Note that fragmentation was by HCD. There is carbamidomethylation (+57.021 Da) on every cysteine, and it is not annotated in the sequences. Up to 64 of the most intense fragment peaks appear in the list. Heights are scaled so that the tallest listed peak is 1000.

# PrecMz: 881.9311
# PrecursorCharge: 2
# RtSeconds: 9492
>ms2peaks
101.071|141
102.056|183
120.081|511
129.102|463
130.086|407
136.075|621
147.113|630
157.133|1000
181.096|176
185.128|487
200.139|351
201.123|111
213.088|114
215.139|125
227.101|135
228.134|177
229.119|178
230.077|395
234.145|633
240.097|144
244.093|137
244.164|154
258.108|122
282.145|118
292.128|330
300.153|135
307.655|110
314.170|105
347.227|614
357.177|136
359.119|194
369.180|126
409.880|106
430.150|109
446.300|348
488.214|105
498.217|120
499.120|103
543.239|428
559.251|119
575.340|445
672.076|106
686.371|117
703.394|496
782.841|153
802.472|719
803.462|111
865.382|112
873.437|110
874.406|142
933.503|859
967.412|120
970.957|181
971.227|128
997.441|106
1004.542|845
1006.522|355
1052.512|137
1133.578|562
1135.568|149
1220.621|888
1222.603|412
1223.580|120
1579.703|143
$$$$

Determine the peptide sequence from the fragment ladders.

Precursor (2+) at m/z 881.9311: neutral mass 1761.848 Da.

y series, C-terminal end first, starting from the mass of water plus a proton (19.018):
y1 147.113: +128.095 = K
y2 234.145: +87.032 = S
y3 347.227: +113.082 = L/I
y4 446.300: +99.073 = V
y5 575.340: +129.040 = E
y6 703.394: +128.054 = Q
y7 802.472: +99.078 = V
y8 933.503: +131.031 = M
y9 1004.542: +71.039 = A
y10 1133.578: +129.036 = E
y11 1220.621: +87.043 = S
Whole peptide (MH+) minus the last y ion: 542.23 = a gap that this step does not resolve

b series | from N-terminus | start H+ (1.007):
b2 185.128: +184.121 = a mass that would fit A + L/I
b3 300.153: +115.025 = D
b5 543.239: +243.086 = a mass that would fit D + Q, or E + N, or G + W

Combined: (184.121 Da)D(243.086 Da)SEAMVQEVLSK. These steps give only the mass of each gap. L stands for leucine or isoleucine, which have the same mass.

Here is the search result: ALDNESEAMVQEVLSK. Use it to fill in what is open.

AL weighs 184.121, for the gap of 184.121.
NE weighs 243.086, for the gap of 243.086.
The whole peptide comes to 1761.845 Da, against 1761.848 measured.

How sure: 0.99
Identified fragments:
Imm-Q 101.071
Imm-E 102.056
y1-H2O 129.102
y1-NH3 130.086
y1 147.113
a2 157.133
b2 185.128
int(VQ-CO) 200.139
int(LS) 201.123
int(VQ) 228.134
int(LD) 229.119
int(DN) 230.077
y2 234.145
int(QE-H2O) 240.097
int(NE) 244.093
int(QE) 258.108
b3-H2O 282.145
b3 300.153
y3 347.227
int(VQE) 357.177
int(DNE) 359.119
y4 446.300
int(MVQE) 488.214
b5 543.239
y5 575.340
y6-NH3 686.371
y6 703.394
y7 802.472
y8 933.503
y9 1004.542
y10 1133.578
y11 1220.621